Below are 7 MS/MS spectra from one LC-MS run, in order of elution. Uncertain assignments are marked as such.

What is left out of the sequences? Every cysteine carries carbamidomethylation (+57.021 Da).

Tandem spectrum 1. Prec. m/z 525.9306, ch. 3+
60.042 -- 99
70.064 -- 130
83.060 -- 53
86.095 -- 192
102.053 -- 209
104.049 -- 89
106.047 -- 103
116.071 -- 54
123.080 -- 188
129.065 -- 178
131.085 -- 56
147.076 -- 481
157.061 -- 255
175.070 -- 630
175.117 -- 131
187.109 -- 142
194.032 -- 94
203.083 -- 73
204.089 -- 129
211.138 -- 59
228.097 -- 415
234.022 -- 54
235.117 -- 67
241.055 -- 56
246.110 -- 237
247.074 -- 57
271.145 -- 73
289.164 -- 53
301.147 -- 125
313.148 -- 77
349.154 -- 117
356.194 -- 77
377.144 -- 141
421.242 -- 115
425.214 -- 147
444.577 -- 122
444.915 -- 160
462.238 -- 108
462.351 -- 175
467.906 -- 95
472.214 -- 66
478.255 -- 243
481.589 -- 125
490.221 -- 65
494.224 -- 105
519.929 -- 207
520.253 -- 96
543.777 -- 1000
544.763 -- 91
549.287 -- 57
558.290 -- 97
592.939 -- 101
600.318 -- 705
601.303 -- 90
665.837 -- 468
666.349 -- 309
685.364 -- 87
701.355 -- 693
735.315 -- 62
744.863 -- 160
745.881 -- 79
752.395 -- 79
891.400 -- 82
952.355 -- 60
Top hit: unassigned

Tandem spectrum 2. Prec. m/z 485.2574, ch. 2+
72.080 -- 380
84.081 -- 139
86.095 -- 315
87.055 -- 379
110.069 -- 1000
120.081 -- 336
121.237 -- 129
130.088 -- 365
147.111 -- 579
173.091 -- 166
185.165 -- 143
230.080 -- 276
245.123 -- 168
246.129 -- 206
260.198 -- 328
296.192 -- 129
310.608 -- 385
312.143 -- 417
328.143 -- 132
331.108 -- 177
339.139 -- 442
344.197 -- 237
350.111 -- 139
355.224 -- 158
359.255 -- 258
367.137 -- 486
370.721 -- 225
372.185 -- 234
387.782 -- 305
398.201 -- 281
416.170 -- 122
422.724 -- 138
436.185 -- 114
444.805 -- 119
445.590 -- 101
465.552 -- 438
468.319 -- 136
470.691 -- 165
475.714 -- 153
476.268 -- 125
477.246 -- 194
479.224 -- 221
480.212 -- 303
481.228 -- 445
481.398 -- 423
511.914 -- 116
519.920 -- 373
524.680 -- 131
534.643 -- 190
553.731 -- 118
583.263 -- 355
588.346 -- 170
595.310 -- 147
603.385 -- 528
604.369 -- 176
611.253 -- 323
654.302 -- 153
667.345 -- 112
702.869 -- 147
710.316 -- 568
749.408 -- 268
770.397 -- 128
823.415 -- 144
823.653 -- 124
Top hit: S(+27.99)NHPFVIK 0.50; else (+27.99)-SNHPFVIK 0.25
The peaks do not settle the modification site.
Annotated peaks for the first candidate: {"y1": 147.111, "y2": 260.198, "y5": 603.385, "y6++": 370.721, "b2": 230.080, "b3": 367.137, "b5": 611.253, "b6": 710.316, "b7": 823.415, "y1-NH3": 130.088, "b3-NH3": 350.111, "a3": 339.139, "a5": 583.263, "int(PFV)": 344.197, "Imm-V": 72.080, "Imm-K-NH3": 84.081, "Imm-L/I": 86.095, "Imm-N": 87.055, "Imm-H": 110.069, "Imm-F": 120.081}

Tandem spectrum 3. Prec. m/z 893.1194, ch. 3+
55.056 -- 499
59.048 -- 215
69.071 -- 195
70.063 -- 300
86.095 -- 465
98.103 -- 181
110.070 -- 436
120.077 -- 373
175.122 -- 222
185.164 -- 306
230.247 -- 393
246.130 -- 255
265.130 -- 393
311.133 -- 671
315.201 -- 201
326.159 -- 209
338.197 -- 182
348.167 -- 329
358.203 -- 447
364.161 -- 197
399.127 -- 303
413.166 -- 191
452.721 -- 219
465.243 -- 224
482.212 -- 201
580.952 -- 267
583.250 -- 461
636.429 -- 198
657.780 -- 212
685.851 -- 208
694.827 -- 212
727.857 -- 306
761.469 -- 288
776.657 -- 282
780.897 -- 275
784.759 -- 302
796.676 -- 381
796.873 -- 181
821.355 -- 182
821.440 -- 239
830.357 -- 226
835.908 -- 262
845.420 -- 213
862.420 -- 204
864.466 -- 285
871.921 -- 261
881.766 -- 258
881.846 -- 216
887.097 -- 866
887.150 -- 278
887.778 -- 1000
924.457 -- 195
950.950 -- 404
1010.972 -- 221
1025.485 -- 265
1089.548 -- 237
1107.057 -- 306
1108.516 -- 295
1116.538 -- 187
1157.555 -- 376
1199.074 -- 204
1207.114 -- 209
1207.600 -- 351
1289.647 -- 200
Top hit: unassigned

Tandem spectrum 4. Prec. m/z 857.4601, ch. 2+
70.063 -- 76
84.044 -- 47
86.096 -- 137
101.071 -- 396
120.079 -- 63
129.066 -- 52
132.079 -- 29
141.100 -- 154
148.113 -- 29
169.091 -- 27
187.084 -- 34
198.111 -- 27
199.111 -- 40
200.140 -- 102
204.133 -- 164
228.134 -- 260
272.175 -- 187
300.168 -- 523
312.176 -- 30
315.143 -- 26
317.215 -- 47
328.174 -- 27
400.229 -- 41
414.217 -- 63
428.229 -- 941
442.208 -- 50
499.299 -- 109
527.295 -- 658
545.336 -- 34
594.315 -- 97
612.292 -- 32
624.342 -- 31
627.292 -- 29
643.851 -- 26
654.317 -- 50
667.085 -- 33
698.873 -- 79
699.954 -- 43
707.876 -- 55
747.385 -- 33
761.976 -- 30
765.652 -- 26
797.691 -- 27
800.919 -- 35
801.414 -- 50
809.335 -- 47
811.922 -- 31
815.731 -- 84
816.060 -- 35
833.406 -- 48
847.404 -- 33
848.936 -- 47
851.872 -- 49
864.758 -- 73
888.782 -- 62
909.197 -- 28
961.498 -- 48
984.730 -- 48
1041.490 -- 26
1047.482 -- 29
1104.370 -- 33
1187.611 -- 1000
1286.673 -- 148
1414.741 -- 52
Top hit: LWQVPETLSDEVLGK 0.75
Annotated peaks: {"y2": 204.133, "y3": 317.215, "y5": 545.336, "y7": 747.385, "y11": 1187.611, "y11++": 594.315, "y12": 1286.673, "y12++": 643.851, "y13": 1414.741, "y13++": 707.876, "y14++": 800.919, "b2": 300.168, "b3": 428.229, "b4": 527.295, "b5": 624.342, "y13-H2O++": 698.873, "a2": 272.175, "a3": 400.229, "a4": 499.299, "precursor-NH3++": 848.936, "int(QV-CO)": 200.140, "int(QV)": 228.134, "int(WQ)": 315.143, "Imm-P": 70.063, "Imm-E-H2O": 84.044, "Imm-L/I": 86.096, "Imm-Q": 101.071, "y14++ M+1": 801.414}

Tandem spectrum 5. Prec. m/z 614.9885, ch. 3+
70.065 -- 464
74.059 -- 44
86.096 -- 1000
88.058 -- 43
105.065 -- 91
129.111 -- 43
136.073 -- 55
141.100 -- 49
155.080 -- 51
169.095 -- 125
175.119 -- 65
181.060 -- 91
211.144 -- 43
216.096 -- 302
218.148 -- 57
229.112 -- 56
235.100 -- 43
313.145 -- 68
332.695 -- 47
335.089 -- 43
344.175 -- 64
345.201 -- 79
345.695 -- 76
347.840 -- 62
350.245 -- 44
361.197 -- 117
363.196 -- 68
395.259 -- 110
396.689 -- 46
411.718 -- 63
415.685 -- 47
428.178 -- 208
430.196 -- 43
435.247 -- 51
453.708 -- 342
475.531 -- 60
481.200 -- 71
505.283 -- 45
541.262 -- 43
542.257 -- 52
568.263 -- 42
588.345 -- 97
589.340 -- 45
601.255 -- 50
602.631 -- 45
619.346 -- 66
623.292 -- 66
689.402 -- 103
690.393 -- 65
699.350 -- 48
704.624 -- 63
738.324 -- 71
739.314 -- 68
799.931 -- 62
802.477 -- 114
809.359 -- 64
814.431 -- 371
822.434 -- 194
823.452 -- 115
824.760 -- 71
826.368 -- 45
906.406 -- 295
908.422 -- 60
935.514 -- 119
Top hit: no confident match

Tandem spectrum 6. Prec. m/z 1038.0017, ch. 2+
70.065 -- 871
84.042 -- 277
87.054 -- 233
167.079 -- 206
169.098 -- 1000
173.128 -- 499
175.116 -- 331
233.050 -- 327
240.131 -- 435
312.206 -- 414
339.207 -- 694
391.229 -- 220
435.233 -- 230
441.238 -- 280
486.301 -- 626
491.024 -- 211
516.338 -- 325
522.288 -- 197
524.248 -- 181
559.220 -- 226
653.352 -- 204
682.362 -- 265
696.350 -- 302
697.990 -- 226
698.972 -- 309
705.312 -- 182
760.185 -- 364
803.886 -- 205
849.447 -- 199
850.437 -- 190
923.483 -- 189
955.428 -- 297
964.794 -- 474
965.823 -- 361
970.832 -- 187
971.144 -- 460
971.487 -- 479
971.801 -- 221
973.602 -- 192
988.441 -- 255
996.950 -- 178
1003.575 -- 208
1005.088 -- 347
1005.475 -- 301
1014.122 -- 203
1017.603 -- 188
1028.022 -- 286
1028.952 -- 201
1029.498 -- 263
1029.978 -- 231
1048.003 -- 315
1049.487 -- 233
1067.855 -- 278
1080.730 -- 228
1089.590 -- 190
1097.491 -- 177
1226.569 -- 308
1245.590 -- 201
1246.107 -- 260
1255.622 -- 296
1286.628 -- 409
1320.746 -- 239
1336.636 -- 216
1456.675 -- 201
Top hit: no peptide assigned

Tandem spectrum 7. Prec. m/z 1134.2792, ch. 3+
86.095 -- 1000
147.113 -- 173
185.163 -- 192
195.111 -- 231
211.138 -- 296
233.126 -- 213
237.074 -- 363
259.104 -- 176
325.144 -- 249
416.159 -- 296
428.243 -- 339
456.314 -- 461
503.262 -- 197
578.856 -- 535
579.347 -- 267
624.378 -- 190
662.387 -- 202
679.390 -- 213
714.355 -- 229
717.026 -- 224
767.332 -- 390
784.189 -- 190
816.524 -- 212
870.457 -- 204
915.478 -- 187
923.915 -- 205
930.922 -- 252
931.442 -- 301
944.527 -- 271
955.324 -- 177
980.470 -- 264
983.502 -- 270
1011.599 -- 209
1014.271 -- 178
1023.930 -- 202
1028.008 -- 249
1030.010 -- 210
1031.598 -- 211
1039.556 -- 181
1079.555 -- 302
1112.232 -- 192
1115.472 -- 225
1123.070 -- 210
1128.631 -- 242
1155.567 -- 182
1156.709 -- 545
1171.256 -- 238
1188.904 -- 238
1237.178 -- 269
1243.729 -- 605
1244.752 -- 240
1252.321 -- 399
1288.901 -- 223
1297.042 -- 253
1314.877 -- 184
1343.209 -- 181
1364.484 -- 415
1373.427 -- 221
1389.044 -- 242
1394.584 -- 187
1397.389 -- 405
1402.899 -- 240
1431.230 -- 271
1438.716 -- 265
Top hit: IVNTLNEGQVPSQDVVEVVVSPPFVFLPLVK with a calcium ion in place of two protons (+37.947 Da) (unlocalised) 0.40
Annotated peaks: {"y1": 147.113, "y4": 456.314, "y10": 1156.709, "y10++": 578.856, "y11": 1243.729, "b4": 428.243, "a2": 185.163, "Imm-L/I": 86.095}

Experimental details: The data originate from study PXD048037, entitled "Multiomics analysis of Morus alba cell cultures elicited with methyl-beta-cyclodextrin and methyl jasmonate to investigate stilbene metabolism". The sample material stems from Morus alba. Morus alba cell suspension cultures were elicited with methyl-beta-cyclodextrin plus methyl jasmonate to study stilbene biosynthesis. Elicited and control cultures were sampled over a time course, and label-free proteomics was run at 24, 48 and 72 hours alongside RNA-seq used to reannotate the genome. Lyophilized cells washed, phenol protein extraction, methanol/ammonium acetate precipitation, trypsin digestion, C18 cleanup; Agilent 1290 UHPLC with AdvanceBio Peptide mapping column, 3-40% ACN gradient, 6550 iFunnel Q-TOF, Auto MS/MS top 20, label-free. Sample details: material: suspension culture cells; extract: total protein, phenol extraction, tryptic digest; treatment: control (unelicited); time: 72 h. Protein cleavage by trypsin. These are CID spectra acquired on 6550 iFunnel Q-TOF LC/MS.